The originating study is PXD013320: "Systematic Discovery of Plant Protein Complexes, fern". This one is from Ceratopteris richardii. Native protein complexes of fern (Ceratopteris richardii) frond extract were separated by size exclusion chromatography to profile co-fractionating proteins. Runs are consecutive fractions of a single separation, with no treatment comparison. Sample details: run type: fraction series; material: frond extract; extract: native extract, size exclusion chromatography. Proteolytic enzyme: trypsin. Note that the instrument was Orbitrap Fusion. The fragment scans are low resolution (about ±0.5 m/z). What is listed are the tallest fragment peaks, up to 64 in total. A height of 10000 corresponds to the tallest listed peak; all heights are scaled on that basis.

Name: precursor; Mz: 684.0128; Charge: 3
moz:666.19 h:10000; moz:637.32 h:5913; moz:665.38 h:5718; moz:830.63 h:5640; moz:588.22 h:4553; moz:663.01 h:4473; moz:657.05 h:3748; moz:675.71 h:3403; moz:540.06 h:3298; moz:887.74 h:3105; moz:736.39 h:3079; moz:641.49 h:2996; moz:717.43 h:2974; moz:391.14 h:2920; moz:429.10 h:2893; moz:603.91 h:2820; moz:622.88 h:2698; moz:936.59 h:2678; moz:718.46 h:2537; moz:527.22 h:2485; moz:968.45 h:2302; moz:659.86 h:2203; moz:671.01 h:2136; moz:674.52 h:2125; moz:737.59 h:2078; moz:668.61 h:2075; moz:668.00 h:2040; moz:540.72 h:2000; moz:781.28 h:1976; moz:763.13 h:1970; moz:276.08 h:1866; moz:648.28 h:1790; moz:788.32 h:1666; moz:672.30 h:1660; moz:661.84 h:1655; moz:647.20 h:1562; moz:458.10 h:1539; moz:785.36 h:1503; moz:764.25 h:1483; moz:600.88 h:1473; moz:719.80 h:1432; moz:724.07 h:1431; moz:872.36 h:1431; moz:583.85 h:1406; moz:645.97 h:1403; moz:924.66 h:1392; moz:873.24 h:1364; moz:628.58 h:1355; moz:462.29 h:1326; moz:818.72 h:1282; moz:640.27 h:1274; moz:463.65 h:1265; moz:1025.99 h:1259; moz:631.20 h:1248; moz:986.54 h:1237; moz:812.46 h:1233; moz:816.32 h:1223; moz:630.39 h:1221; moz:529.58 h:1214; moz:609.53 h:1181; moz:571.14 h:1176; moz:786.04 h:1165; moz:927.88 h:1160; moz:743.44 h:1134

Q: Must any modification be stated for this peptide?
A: Negative.

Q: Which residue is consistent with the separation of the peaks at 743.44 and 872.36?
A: It works out to 128.92, which fits glutamate (E) (residue mass 129.04).

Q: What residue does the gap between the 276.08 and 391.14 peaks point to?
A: A difference of 115.06 is observed; it matches aspartate (D), residue mass 115.03.

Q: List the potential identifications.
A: TNVLVSEELEEAVFVDEK (0.99)

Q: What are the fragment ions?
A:
y2 +EK: 276.08
y3 +D: 391.14
y5 +FV: 637.32
y6 +V: 736.39
y8 +EA: 936.59
b5: 527.22
b7 +SE: 743.44
b8 +E: 872.36
b15^2: 830.63
b16^2 +D: 887.74